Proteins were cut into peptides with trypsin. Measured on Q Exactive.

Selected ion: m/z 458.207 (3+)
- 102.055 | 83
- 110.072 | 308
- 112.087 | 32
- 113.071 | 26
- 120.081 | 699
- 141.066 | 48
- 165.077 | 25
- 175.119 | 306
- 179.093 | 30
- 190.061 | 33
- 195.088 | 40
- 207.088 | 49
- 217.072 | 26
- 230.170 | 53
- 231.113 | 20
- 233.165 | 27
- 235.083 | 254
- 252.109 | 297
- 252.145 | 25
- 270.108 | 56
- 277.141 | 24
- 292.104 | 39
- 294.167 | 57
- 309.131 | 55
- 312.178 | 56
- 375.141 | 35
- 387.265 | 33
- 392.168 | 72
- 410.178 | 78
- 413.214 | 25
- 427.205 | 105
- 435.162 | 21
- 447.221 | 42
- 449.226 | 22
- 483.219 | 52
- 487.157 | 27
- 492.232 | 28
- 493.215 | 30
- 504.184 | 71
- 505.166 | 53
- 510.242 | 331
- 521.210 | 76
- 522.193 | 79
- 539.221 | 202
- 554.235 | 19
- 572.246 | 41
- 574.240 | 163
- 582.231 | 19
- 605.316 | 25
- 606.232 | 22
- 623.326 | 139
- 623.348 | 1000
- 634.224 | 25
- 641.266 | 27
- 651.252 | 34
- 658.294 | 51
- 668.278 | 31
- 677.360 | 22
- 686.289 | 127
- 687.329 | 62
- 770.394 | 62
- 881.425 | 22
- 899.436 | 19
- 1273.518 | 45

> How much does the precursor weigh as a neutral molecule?
(m/z − 1.00728) × 3 = 1371.599 Da.

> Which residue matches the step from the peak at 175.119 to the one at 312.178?
Gap 137.059: histidine (H), residue mass 137.059.

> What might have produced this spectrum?
NHGTEFLM(ox)DHR
Est. probability: 0.99

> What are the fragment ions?
102.055 immonium E, 110.072 immonium H, 112.087 immonium R-NH3, 120.081 immonium F, 175.119 y1, 195.088 internal HG, 235.083 b2-NH3, 252.109 b2, 292.104 b3-NH3, 294.167 y2-H2O, 309.131 b3, 312.178 y2, 392.168 b4-H2O, 410.178 b4, 427.205 y3, 510.242 y4-CH4SO, 521.210 b5-H2O, 522.193 b5-NH3, 539.221 b5, 574.240 y4, 623.326 y5-CH4SO, 658.294 a6, 668.278 b6-H2O, 686.289 b6, 687.329 y5, 770.394 y6-CH4SO, 899.436 y7-CH4SO

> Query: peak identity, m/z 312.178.
That peak, m/z 312.178, is y2: the last 2 residues (HR), charge 1+.